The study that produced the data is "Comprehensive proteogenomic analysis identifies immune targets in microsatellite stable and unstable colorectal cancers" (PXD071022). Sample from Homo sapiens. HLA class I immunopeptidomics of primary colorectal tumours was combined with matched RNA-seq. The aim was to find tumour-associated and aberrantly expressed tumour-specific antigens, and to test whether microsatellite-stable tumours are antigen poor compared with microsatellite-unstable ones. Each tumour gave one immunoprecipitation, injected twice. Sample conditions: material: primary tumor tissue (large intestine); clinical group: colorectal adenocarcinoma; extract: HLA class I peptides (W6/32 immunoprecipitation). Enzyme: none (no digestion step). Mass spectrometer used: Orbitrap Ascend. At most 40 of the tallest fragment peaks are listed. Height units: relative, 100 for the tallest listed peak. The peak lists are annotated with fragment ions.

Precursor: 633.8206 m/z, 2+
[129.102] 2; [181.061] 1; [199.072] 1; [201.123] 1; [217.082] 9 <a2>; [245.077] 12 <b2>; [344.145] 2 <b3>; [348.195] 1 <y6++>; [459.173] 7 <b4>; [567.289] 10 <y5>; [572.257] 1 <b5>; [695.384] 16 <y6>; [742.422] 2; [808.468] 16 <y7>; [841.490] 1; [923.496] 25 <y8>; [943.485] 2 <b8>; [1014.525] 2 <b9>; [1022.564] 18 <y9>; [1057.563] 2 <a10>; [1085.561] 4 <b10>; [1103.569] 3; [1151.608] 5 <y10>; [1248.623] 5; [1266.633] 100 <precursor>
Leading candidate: DEVDIKSRAAY
Certainty: 0.99
Modifications: none; Formula: C54H87N15O20; Matched intensity: 94%; Bonds covered: 9 of 10; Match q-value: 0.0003; Protein's organism: Homo sapiens